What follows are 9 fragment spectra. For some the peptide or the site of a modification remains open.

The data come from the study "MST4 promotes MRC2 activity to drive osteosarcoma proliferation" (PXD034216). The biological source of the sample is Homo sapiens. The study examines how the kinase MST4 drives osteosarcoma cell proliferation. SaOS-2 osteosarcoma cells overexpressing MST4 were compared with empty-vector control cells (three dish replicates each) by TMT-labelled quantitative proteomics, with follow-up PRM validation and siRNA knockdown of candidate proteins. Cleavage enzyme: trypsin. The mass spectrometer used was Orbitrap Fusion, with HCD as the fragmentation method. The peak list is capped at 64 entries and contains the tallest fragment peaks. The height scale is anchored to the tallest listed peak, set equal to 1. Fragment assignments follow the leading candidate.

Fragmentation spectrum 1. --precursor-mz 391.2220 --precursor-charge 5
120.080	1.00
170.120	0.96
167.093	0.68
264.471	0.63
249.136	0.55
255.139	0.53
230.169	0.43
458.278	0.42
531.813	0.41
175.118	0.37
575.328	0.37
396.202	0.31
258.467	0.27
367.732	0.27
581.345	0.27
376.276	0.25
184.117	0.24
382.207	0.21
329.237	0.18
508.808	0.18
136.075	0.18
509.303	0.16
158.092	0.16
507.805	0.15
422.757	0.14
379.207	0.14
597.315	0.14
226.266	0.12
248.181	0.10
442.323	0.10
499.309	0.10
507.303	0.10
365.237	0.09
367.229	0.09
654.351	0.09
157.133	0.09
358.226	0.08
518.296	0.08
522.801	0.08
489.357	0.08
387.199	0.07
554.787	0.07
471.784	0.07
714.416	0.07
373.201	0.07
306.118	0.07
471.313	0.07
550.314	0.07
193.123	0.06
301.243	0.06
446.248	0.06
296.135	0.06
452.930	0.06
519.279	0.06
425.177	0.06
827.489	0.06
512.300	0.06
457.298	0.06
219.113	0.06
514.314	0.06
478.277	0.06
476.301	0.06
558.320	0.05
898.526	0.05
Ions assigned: 175.118: y1, 379.207: y3, 478.277: y4, 575.328: y5, 422.757: y7^2+, 458.278: y8^2+, 531.813: y9^2+, 581.345: y10^2+, 367.229: b1, 184.117: b1^2+, 597.315: b3, 396.202: b4^2+, 264.471: b4^3+, 554.787: b7^2+, 158.092: y1-17, 827.489: y7-17, 898.526: y8-17, 387.199: b4-18^2+, 219.113: internal FA, 425.177: internal TEH(+57.02), 120.080: imm. F, 230.169: whole tag
Suggested sequence: (+229.16)-HTEH(+57.02)VFALRPVGFR (prob. 75%)

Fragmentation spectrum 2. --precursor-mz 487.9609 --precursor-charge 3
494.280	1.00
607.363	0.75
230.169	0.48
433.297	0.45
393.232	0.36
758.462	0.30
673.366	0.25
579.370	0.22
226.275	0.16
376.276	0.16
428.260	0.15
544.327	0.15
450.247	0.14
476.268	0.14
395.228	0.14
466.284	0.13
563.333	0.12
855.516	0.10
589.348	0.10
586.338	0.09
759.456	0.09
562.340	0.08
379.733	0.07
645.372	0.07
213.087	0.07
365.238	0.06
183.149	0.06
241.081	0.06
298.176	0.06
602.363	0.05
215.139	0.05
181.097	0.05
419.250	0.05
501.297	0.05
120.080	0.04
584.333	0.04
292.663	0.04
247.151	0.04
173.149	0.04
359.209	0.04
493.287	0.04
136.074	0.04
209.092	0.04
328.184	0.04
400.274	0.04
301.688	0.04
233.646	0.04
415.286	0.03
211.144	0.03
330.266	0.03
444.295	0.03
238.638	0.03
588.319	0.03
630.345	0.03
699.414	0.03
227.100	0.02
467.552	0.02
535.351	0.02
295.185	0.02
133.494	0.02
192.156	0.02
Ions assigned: 376.276: y1, 433.297: y2, 562.340: y3, 645.372: y4, 758.462: y5, 379.733: y5^2+, 855.516: y6, 428.260: y6^2+, 393.232: b1, 494.280: b2, 607.363: b3, 415.286: y2-18, 544.327: y3-18, 419.250: y6-18^2+, 476.268: b2-18, 589.348: b3-18, 365.238: a1, 466.284: a2, 579.370: a3, 183.149: internal LP-28, 211.144: internal LP, 213.087: internal T(-18.01)E, 215.139: internal TL, 136.074: imm. Y, 230.169: whole tag
Suggested sequence: (+229.16)-YTLPLT(-18.01)EGK(+229.16) (prob. 85%)
Theoretical neutral mass: 1460.8645 Da; Intensity explained: 71%; Organism: Homo sapiens; Residues the ladder does not order: none

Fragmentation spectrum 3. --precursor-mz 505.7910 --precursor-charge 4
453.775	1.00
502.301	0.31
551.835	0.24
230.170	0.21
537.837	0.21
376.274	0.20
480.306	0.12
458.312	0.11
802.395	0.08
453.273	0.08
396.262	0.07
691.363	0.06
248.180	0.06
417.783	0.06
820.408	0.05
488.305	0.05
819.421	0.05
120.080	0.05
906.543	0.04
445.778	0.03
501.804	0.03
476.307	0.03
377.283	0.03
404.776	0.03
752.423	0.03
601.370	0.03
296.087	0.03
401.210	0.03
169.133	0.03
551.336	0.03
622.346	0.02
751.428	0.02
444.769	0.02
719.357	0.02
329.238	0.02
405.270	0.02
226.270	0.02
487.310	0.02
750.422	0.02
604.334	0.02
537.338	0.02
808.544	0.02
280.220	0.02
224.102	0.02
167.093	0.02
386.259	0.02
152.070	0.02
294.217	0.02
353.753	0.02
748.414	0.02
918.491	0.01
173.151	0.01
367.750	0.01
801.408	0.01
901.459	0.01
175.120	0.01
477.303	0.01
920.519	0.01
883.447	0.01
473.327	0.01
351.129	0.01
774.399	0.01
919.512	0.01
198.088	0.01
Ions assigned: 376.274: y1, 622.346: y3, 691.363: y4, 819.421: y5, 918.491: y6, 294.217: b1^2+, 367.750: b2^2+, 396.262: b3^2+, 906.543: b4, 453.775: b4^2+, 502.301: b5^2+, 551.835: b6^2+, 601.370: b7^2+, 604.334: y3-18, 801.408: y5-18, 802.395: y5-17, 401.210: y5-18^2+, 901.459: y6-17, 444.769: b4-18^2+, 748.414: b10-18^2+, 198.088: internal QS(-18.01), 120.080: imm. F, 230.170: whole tag
Suggested sequence: (+229.16)-K(+229.16)FGDPVVQS(-18.01)DMK(+229.16) (prob. 70%) / (+229.16)-K(+229.16)FGDPVVQSD(-18.01)MK(+229.16) (prob. 20%)
Too few site-determining ions to place the modification firmly.
Organism: Homo sapiens

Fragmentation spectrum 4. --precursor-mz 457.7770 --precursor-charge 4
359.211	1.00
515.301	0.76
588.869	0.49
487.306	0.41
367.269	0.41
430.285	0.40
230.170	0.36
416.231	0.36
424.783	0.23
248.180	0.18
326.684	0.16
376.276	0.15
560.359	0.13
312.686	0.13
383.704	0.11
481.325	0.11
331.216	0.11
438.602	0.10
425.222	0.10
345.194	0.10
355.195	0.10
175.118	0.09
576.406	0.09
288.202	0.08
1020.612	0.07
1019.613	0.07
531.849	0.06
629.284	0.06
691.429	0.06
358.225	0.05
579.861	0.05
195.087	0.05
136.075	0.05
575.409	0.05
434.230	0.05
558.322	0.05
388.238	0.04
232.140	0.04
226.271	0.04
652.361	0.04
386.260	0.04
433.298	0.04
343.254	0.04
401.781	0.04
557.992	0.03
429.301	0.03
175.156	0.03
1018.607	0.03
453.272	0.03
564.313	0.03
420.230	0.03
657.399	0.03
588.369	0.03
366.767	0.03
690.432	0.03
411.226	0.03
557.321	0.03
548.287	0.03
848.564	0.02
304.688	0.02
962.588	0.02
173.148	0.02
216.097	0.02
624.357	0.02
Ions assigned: 376.276: y1, 367.269: y2^2+, 848.564: y3, 424.783: y3^2+, 481.325: y4^2+, 531.849: y5^2+, 560.359: y6^2+, 588.869: y7^2+, 657.399: y8^2+, 438.602: y8^3+, 359.211: b1, 416.231: b2, 515.301: b3, 652.361: b4, 326.684: b4^2+, 355.195: b5^2+, 383.704: b6^2+, 434.230: b7^2+, 548.287: b9^2+, 579.861: y7-18^2+, 425.222: b7-18^2+, 331.216: a1, 388.238: a2, 487.306: a3, 453.272: prec-18^4+, 195.087: internal HG, 216.097: internal GGT, 230.170: whole tag
Suggested sequence: (+229.16)-EGVHGGTLN(+0.98)K(+229.16)K(+229.16) (prob. 99%)
Theoretical neutral mass: 1827.0823 Da; Intensity explained: 72%; Organism: Homo sapiens; Residues the ladder does not order: none

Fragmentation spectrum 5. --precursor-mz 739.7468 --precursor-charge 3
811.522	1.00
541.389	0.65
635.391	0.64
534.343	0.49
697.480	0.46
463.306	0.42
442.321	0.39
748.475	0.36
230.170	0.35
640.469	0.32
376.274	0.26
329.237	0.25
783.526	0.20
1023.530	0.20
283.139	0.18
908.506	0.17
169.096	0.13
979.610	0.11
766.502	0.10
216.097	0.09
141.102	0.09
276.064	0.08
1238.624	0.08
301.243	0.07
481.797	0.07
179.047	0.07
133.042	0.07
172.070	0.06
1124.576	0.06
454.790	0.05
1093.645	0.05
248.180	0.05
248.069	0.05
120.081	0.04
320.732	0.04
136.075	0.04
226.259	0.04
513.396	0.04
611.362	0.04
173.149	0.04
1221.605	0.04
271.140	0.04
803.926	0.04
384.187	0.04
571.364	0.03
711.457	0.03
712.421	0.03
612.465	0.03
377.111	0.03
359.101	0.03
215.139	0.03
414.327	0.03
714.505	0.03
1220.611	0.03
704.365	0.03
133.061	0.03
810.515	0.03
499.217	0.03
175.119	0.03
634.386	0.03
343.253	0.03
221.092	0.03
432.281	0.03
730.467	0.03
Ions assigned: 376.274: y1, 463.306: y2, 534.343: y3, 635.391: y4, 748.475: y5, 908.506: y6, 1023.530: y7, 1124.576: y8, 1238.624: y9, 329.237: b1, 442.321: b2, 541.389: b3, 697.480: b5, 811.522: b6, 979.610: b8, 1093.645: b9, 730.467: y5-18, 1220.611: y9-18, 1221.605: y9-17, 301.243: a1, 414.327: a2, 513.396: a3, 783.526: a6, 141.102: internal PA-28, 169.096: internal PA, 172.070: internal GN, 215.139: internal LT, 216.097: internal NT, 248.069: internal N(+0.98)C(+57.02)-28, 271.140: internal VGN, 276.064: internal N(+0.98)C(+57.02), 283.139: internal NPA, 359.101: internal TN(+0.98)C(+57.02)-18, 377.111: internal TN(+0.98)C(+57.02), 384.187: internal PANT, 499.217: internal PANTN(+0.98), 133.042: imm. C(cam), 230.170: whole tag
Suggested sequence: (+229.16)-VIVVGNPANTN(+0.98)C(+57.02)LTASK(+229.16) (prob. 99%)
Theoretical neutral mass: 2216.2240 Da; Intensity explained: 84%; Organism: Homo sapiens; Residues the ladder does not order: V4-G5, P7-A8

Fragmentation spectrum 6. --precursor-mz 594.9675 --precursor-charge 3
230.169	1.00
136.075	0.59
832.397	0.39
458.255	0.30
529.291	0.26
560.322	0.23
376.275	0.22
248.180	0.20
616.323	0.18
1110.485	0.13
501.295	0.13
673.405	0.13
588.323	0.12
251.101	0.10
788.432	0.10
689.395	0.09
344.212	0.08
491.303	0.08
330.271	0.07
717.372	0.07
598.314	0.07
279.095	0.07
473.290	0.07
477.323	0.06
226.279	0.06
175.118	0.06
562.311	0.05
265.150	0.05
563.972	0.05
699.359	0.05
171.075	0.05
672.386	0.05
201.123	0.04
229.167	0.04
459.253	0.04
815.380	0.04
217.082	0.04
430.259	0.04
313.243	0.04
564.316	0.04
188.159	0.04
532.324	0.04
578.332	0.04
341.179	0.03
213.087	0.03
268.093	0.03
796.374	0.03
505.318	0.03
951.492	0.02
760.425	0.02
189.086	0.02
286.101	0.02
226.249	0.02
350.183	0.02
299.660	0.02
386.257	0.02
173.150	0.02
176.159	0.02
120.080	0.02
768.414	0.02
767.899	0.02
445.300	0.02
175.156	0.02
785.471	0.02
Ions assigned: 376.275: y1, 491.303: y2, 560.322: y3, 673.405: y4, 788.432: y5, 951.492: y6, 344.212: b1, 458.255: b2, 529.291: b3, 616.323: b4, 717.372: b5, 832.397: b6, 1110.485: b8, 473.290: y2-18, 598.314: b4-18, 699.359: b5-18, 430.259: a2, 501.295: a3, 171.075: internal ST-18, 189.086: internal ST, 217.082: internal TD, 251.101: internal DY-28, 279.095: internal DY, 136.075: imm. Y, 230.169: whole tag
Suggested sequence: (+229.16)-NNASTDYDLS(-18.01)DK(+229.16) (prob. 75%) / (+229.16)-NNASTDYDLSD(-18.01)K(+229.16) (prob. 15%)
Too few site-determining ions to place the modification firmly.
Organism: Homo sapiens

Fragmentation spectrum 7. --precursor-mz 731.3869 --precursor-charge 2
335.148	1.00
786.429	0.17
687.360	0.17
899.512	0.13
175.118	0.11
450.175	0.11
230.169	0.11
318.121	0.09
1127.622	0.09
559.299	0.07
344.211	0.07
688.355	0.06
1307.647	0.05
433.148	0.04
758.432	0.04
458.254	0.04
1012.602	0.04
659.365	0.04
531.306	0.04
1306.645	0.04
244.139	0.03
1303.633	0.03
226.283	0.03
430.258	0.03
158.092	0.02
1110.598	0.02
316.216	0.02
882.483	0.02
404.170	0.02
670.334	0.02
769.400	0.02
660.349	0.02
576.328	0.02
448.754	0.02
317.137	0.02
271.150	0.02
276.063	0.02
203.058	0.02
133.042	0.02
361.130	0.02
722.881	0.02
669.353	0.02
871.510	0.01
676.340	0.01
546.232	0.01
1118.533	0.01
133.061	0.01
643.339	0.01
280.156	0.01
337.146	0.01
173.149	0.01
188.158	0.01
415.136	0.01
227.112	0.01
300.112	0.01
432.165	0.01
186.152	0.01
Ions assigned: 175.118: y1, 335.148: y2, 450.175: y3, 676.340: y5, 344.211: b1, 458.254: b2, 559.299: b3, 687.360: b4, 786.429: b5, 899.512: b6, 1012.602: b7, 1127.622: b8, 158.092: y1-17, 317.137: y2-18, 318.121: y2-17, 432.165: y3-18, 433.148: y3-17, 546.232: y4-17, 669.353: b4-18, 670.334: b4-17, 769.400: b5-17, 882.483: b6-17, 1110.598: b8-17, 316.216: a1, 430.258: a2, 531.306: a3, 659.365: a4, 758.432: a5, 871.510: a6, 276.063: internal N(+0.98)C(+57.02), 133.042: imm. C(cam), 230.169: whole tag
Suggested sequence: (+229.16)-NNTQVLIN(+0.98)C(+57.02)R (prob. 99%)
Theoretical neutral mass: 1460.7609 Da; Intensity explained: 84%; Organism: Homo sapiens; Residues the ladder does not order: none

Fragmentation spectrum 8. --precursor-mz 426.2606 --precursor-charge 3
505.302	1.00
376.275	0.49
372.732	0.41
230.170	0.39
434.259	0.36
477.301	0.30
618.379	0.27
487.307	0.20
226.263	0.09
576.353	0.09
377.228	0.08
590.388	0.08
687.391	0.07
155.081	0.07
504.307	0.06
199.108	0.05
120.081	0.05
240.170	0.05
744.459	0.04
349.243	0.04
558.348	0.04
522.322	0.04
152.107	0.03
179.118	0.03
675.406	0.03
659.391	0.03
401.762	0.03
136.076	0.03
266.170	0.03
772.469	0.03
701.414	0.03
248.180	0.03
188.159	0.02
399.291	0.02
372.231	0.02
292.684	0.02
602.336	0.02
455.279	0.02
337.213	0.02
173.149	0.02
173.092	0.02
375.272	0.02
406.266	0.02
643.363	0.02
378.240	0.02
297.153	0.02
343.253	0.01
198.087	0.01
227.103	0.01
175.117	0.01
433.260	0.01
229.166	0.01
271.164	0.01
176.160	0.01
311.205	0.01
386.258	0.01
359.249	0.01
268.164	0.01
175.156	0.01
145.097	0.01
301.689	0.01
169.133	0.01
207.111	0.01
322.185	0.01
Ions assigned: 376.275: y1, 576.353: y3, 659.391: y4, 434.259: b2, 618.379: b4, 701.414: b5, 359.249: y1-17, 487.307: y2-18, 558.348: y3-18, 349.243: a1, 406.266: a2, 477.301: a3, 590.388: a4, 155.081: internal T(-18.01)A, 268.164: internal ALT(-18.01), 120.081: imm. F, 230.170: whole tag
Suggested sequence: (+229.16)-FGALT(-18.01)AEK(+229.16) (prob. 85%)
Theoretical neutral mass: 1275.7593 Da; Intensity explained: 49%; Organism: Homo sapiens; Residues the ladder does not order: F1-G2, A3-L4, A6-E7

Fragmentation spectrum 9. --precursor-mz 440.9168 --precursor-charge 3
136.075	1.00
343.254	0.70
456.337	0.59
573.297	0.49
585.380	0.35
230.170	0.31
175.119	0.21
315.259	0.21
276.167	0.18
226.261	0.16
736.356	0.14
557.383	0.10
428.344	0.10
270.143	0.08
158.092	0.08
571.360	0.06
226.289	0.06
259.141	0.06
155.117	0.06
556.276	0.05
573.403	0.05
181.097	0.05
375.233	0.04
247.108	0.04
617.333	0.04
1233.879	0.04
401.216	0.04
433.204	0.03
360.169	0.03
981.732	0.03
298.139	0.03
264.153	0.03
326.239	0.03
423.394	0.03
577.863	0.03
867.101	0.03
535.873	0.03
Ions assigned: 175.119: y1, 276.167: y2, 375.233: y3, 573.297: y5, 736.356: y6, 433.204: y7^2+, 343.254: b1, 456.337: b2, 585.380: b3, 158.092: y1-17, 259.141: y2-17, 556.276: y5-17, 360.169: y6-17^2+, 315.259: a1, 428.344: a2, 557.383: a3, 298.139: internal DT(-18.01)V, 136.075: imm. Y, 230.170: whole tag
Suggested sequence: (+229.16)-LLEYDT(-18.01)VTR (prob. 70%) / (+229.16)-LLEYD(-18.01)TVTR (prob. 20%)
Too few site-determining ions to place the modification firmly.
Organism: Homo sapiens